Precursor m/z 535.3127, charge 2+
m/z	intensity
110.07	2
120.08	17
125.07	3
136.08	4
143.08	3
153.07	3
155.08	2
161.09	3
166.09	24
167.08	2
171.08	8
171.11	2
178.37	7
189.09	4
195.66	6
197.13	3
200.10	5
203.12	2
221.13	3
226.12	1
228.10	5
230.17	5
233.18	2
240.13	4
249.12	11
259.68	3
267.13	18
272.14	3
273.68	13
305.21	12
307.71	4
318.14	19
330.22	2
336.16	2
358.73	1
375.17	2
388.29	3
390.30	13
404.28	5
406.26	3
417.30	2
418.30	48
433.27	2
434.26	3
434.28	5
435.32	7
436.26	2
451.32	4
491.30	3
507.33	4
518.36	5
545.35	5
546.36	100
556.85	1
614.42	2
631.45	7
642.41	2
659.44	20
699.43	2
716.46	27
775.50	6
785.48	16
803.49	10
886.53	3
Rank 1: (tmtpro)-IQIGSTF
Estimated confidence: 0.99
PTMs: a TMTpro tag on the N-terminus | Calculated monoisotopic mass: 1068.6140 Da | Mass error: -2.9 ppm | Share of listed intensity explained: 69% | Protein: Carboxypeptidase A1 (Cpa1, Q7TPZ8) | Location: 146-152 | Protein's organism: Mus musculus | Measured neutral mass: 1068.611 Da | Termini: one end was not made by the enzyme | Order not shown by the fragments: none
Fragment annotation: 120.08 (imm. F), 161.09 (internal-ST-CO), 166.09 (y(1)), 171.08 (internal-ST-H2O), 171.11 (internal-IG), 189.09 (internal-ST), 249.12 (y(2)-H2O), 267.13 (y(2)), 305.21 (intact tag), 336.16 (y(3)-H2O), 390.30 (a(1)), 418.30 (b(1)), 518.36 (a(2)), 546.36 (b(2)), 631.45 (a(3)), 642.41 (b(3)-NH3), 659.44 (b(3)), 699.43 (b(4)-NH3), 716.46 (b(4)), 775.50 (a(5)), 785.48 (b(5)-H2O), 803.49 (b(5)), 886.53 (b(6)-H2O)

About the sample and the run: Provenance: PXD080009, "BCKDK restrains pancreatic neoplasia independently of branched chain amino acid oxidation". Sample origin: Mus musculus. Recorded for this sample: material: pancreas tissue; extract: phosphopeptide enrichment (Fe-NTA). The enzyme used for digestion was trypsin. For these measurements the instrument was Orbitrap Fusion Lumos and fragmentation was done by HCD.